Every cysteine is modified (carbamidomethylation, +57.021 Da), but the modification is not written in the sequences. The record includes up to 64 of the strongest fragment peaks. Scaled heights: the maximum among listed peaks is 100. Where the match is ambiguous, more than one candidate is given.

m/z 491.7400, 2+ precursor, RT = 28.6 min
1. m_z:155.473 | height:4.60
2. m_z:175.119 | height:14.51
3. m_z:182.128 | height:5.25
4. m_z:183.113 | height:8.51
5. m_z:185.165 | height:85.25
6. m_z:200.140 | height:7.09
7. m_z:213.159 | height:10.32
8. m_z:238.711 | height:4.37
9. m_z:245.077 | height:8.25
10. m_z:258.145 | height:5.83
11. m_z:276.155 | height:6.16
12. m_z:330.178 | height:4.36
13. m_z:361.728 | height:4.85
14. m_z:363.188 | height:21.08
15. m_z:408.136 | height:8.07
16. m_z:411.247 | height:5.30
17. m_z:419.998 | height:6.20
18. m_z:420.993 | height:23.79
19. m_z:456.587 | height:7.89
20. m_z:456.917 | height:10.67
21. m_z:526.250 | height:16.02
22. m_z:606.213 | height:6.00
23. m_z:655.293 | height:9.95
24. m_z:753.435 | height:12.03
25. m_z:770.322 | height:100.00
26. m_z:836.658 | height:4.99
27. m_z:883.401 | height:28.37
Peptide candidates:
#1 VIDEYSEK (confidence 99%)
Elemental formula: C43H67N9O17
Mass error: -0.0 ppm
Protein: Glutamine-dependent NAD(+) synthetase (nadE, O67091)
Location: 26-33
Organism: Aquifex aeolicus
Observed mass: 981.465 Da
Peak labels:
1. m_z:155.473 | height:4.60 | ion:n/a
2. m_z:175.119 | height:14.51 | ion:n/a
3. m_z:182.128 | height:5.25 | ion:n/a
4. m_z:183.113 | height:8.51 | ion:n/a
5. m_z:185.165 | height:85.25 | ion:a2
6. m_z:200.140 | height:7.09 | ion:n/a
7. m_z:213.159 | height:10.32 | ion:b2
8. m_z:238.711 | height:4.37 | ion:n/a
9. m_z:245.077 | height:8.25 | ion:int DE
10. m_z:258.145 | height:5.83 | ion:y2-H2O
11. m_z:276.155 | height:6.16 | ion:y2
12. m_z:330.178 | height:4.36 | ion:n/a
13. m_z:361.728 | height:4.85 | ion:n/a
14. m_z:363.188 | height:21.08 | ion:y3
15. m_z:408.136 | height:8.07 | ion:n/a
16. m_z:411.247 | height:5.30 | ion:n/a
17. m_z:419.998 | height:6.20 | ion:n/a
18. m_z:420.993 | height:23.79 | ion:n/a
19. m_z:456.587 | height:7.89 | ion:n/a
20. m_z:456.917 | height:10.67 | ion:n/a
21. m_z:526.250 | height:16.02 | ion:y4
22. m_z:606.213 | height:6.00 | ion:n/a
23. m_z:655.293 | height:9.95 | ion:y5
24. m_z:753.435 | height:12.03 | ion:n/a
25. m_z:770.322 | height:100.00 | ion:y6
26. m_z:836.658 | height:4.99 | ion:n/a
27. m_z:883.401 | height:28.37 | ion:y7

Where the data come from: Source species: Aquifex aeolicus. The sample: strain: VF5; material: cells; medium: SME mineral medium with H2/CO2 and thiosulfate; time: late exponential phase; extract: soluble fraction. Enzyme: trypsin. The instrument in this experiment was Q Exactive; ions were fragmented by HCD.